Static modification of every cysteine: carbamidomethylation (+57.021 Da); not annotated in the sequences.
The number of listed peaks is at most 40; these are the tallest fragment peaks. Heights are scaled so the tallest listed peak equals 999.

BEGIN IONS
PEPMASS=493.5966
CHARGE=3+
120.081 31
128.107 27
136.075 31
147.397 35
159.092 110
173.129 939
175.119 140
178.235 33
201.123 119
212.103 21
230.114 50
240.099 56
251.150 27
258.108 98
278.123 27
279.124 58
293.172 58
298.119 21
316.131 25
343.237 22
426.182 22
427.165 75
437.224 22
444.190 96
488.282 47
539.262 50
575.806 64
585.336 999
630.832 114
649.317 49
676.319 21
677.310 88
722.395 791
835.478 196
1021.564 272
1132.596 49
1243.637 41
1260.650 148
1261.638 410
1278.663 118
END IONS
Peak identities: y1 = 175.119; y4 = 488.282; y5 = 585.336; y5^2 = 293.172; y6 = 722.395; y7 = 835.478; y8 = 1021.564; y9^2 = 575.806; y10 = 1278.663; b2 = 201.123; y9-H2O = 1132.596; y10-H2O = 1260.650; y10-NH3 = 1261.638; y10-H2O^2 = 630.832; a2 = 173.129; int(QE-CO) = 230.114; int(QE-H2O) = 240.099; int(IH) = 251.150; int(QE) = 258.108; int(EW-H2O) = 298.119; int(EW) = 316.131; int(QEW) = 444.190; imm(W) = 159.092
Assignment: SIQEWIHPVVDR (prob. 0.99)
PTMs: none; Molecular formula: C67H103N19O19; Error: +0.1 ppm; Explained intensity: 88%; Bonds covered: 8 of 11; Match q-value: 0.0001; Precursor neutral mass: 1477.768 Da

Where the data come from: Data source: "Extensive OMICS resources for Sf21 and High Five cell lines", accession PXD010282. The study's record names Spodoptera frugiperda and Trichoplusia ni. The sample: strain: High Five; material: cells; extract: tryptic peptides, high pH reversed-phase prefractionated; method: MaxQuant Andromeda peak list, HCD FTMS. Proteolysis was carried out with trypsin. Fragment m/z values are singly charged equivalents where a charge could be assigned, and as recorded otherwise.